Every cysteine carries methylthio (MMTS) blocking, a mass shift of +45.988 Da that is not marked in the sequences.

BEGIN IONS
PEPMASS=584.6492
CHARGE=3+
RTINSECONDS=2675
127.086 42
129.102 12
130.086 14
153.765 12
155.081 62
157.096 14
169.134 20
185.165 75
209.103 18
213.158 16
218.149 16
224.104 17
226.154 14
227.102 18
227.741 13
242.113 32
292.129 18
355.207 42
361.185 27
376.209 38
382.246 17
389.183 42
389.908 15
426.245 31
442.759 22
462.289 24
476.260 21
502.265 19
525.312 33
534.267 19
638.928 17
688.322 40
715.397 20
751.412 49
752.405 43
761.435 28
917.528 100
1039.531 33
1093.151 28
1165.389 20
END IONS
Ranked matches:
#1 VLPSGFLADTPEVAHAK (90%)
Modified residues: none | Molecular formula: C80H126N20O24 | Monoisotopic mass: 1750.9254 Da | Precursor error: +0.2 ppm | Order not fixed by the main ion series: V1-L2, P3-T10, P11-E12, A16-K17
Fragment matches: 129.10 -> y1-H2O; 130.09 -> y1-NH3; 185.17 -> a2; 213.16 -> b2; 218.15 -> y2; 224.10 -> PSG-H2O internal; 242.11 -> PSG internal; 292.13 -> SGF internal; 355.21 -> y3; 376.21 -> y7^2; 389.18 -> PSGF internal; 426.25 -> y4; 502.27 -> PSGFL internal; 525.31 -> y5; 534.27 -> PEVAH internal; 751.41 -> y7

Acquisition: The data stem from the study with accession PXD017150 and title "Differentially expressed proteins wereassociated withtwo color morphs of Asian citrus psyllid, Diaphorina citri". The specimen is from Diaphorina citri. The protease used was trypsin. Acquisition instrument: Q Exactive.